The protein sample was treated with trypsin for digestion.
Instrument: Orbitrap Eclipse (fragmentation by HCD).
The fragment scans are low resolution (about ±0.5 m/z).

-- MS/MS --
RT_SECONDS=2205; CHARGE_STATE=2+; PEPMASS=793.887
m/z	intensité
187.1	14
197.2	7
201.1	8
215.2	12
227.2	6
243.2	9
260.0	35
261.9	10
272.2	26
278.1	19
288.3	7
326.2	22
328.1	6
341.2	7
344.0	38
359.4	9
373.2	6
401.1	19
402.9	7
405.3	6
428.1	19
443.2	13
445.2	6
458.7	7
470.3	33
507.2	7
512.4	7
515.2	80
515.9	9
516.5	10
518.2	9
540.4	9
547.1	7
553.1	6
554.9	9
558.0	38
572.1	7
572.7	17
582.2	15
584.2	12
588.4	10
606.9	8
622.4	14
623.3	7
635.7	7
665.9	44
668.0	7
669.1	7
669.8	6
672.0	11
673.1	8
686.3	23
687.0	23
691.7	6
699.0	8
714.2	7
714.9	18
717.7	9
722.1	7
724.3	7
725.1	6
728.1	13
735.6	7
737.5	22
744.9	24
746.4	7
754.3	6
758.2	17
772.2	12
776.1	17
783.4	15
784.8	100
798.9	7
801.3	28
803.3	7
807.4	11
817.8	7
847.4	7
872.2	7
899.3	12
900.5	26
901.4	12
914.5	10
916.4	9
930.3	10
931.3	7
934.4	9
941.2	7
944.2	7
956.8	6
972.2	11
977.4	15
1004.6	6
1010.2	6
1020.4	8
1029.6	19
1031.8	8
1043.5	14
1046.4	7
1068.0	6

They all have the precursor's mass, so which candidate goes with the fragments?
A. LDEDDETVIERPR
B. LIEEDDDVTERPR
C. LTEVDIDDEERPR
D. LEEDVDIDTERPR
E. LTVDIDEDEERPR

It is C, LTEVDIDDEERPR.

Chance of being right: 0.99
Marked peaks: {"272.2": "y2", "428.1": "y3", "686.3": "y5", "801.3": "y6", "401.1": "y6^2+", "916.4": "y7", "1029.6": "y8", "515.2": "y8^2+", "572.7": "y9^2+", "622.4": "y10^2+", "737.5": "y12^2+", "215.2": "b2", "344.0": "b3", "443.2": "b4", "558.0": "b5", "899.3": "y7-NH3", "197.2": "b2-H2O", "326.2": "b3-H2O", "187.1": "a2", "784.8": "prec-H2O^2+"}